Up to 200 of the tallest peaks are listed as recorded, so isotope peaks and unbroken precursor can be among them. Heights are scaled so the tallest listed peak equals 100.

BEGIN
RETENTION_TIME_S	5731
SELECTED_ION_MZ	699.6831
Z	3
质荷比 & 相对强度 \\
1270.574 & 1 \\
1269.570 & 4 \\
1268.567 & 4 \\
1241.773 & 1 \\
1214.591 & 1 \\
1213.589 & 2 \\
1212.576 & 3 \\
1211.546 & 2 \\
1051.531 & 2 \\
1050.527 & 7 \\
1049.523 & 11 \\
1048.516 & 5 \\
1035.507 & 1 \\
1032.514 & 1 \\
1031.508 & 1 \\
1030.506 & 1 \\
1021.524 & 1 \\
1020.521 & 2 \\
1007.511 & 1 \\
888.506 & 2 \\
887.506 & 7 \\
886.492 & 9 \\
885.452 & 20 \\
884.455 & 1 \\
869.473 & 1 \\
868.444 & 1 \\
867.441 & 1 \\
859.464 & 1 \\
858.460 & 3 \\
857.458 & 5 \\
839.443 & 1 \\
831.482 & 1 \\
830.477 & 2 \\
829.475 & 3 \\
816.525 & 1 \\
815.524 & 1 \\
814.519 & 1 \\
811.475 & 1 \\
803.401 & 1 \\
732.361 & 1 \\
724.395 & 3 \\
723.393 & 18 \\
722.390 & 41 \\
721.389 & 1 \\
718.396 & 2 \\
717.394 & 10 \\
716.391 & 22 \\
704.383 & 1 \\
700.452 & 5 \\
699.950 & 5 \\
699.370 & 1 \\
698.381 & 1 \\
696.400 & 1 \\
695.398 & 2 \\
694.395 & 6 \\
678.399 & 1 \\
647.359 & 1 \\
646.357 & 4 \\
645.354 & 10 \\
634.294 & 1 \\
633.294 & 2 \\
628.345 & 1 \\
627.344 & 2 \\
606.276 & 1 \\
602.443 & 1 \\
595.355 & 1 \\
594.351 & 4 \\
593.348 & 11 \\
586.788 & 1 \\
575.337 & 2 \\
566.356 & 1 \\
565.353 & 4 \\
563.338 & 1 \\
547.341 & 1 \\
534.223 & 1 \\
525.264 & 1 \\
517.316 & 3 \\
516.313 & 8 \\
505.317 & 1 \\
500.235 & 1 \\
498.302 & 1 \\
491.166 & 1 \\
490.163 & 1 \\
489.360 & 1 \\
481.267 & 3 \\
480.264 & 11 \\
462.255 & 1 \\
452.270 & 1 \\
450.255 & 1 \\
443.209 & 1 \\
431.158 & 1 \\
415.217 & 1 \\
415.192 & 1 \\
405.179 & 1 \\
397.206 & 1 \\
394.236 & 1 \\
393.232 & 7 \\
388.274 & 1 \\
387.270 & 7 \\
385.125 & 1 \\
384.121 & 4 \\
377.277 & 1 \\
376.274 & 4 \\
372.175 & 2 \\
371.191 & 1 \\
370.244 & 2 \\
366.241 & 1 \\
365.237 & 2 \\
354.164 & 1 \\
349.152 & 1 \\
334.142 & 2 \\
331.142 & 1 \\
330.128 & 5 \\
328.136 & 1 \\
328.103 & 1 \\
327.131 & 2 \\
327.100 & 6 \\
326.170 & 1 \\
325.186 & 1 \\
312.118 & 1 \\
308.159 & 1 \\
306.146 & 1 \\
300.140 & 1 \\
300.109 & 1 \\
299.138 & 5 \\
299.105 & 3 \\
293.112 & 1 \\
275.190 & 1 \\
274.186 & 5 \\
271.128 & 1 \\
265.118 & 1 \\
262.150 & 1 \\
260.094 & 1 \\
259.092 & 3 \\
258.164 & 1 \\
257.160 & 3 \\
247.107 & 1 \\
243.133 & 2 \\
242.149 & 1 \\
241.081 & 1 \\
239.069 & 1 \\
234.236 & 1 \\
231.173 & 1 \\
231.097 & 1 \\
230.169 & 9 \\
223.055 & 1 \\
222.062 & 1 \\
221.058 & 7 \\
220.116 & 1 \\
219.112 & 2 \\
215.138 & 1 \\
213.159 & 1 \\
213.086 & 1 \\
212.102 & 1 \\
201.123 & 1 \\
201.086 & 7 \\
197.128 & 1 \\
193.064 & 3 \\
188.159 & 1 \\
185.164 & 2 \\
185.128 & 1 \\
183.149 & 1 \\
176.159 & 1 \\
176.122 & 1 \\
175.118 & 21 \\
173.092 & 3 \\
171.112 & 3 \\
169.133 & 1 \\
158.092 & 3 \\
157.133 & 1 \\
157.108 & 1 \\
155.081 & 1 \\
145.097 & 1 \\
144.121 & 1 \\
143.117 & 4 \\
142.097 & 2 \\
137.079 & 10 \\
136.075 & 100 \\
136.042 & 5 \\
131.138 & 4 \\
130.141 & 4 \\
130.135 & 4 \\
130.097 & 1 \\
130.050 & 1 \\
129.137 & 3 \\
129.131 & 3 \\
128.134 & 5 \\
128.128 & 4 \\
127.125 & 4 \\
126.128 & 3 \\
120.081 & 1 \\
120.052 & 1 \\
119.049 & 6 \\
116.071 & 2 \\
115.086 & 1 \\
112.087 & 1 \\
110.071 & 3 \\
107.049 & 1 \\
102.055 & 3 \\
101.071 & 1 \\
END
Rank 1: (tmt)-YSLEYYM(diox)GLAEELVR
Confidence in the match: fairly confident, 90%
Modifications: a TMT 6/10/11-plex tag on the N-terminus and dioxidation on M7; Molecular formula: C92[13C]4H146N19[15N]O30S; Monoisotopic mass: 2096.0339 Da; Error: -3.1 ppm; Share of listed intensity explained: 86%; Bond coverage: 14 of 14; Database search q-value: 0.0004; Observed mass: 2096.027 Da; Order taken from the database: none
Peaks accounted for:
136.075 Imm-Y
722.390 b4
716.391 y6
175.118 y1
885.452 b5
723.393 b4 iso1
480.264 b2
1049.523 y9
593.348 b3
645.354 y5
137.079 Imm-Y iso1
717.394 y6 iso1
886.492 y8
230.169 whole tag
516.313 y4
221.058 M(diox)G internal
201.086 AE internal
387.270 y3
1050.527 y9 iso1
393.232 b1
327.100 YM(diox) internal
694.395 a4
274.186 y2
857.458 a5
330.128 AEE internal
128.134 reporter ion
1048.516 b6
299.138 YY-28 internal
1269.570 b8 iso1
143.117 GL-28 internal
646.357 y5 iso1
130.135 reporter ion
131.138 reporter ion
1268.567 b8
384.121 YM(diox)G internal
130.141 reporter ion
594.351 b3 iso1
128.128 reporter ion
127.125 reporter ion
565.353 a3
257.160 y2-17
724.395 b4 iso2
129.131 reporter ion
102.055 Imm-E
158.092 y1-17
829.475 y7
193.064 M(diox)G-28 internal
129.137 reporter ion
299.105 YM(diox)-28 internal
259.092 EE internal
858.460 a5 iso1
517.316 y4 iso1
126.128 reporter ion
173.092 AE-28 internal
171.112 GL internal
481.267 b2 iso1
1051.531 y9 iso2
365.237 a1
1211.546 b7
695.398 a4 iso1
334.142 M(diox)GL internal
830.477 y7 iso1
243.133 LE internal
185.164 LV-28 internal
575.337 b3-18
370.244 y3-17
327.131 YY internal
1020.521 a6
718.396 y6 iso2
372.175 EEL internal
627.344 y5-18
388.274 y3 iso1
1270.574 b8 iso2
462.255 b2-18
176.122 y1 iso1
452.270 a2
867.441 b5-18
566.356 a3 iso1
215.138 LE-28 internal
242.149 GLA internal
1021.524 a6 iso1
241.081 EE-18 internal
490.163 YYM(diox) internal
354.164 EEL-18 internal
213.159 LV internal
443.209 LAEE internal
385.125 YM(diox)G internal iso1
498.302 y4-18
394.236 b1 iso1
157.133 LA-28 internal
1030.506 b6-18
628.345 y5-18 iso1
647.359 y5 iso2
112.087 Imm-R-17
185.128 LA internal
366.241 a1 iso1
328.103 YM(diox) internal iso1
595.355 b3 iso2
265.118 EY-28 internal
1031.508 b6-18 iso1
300.140 YY-28 internal iso1
868.444 b5-18 iso1
258.164 y2-17 iso1
275.190 y2 iso1
293.112 EY internal
405.179 M(diox)GLA internal
371.191 GLAE internal
696.400 a4 iso2
231.173 whole tag iso1
869.473 y8-17
859.464 a5 iso2
157.108 y1-18
201.123 SL internal
1032.514 b6-18 iso2
300.109 YM(diox)-28 internal iso1
222.062 M(diox)G internal iso1
231.097 EE-28 internal
328.136 YY internal iso1
831.482 y7 iso2
491.166 YYM(diox) internal iso1
525.264 y9^2
260.094 EE internal iso1
704.383 b4-18
312.118 AEE-18 internal
144.121 GL-28 internal iso1

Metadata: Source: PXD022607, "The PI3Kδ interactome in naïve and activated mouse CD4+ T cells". Taxon: Mus musculus. Sample details: material: CD4+ T cell blasts; extract: streptavidin affinity purification; mixed: p110δ-AviTag vs control pull-down, unstimulated vs TCR-stimulated. The proteins had been digested by trypsin. Recorded with HCD fragmentation (instrument: Q Exactive Plus).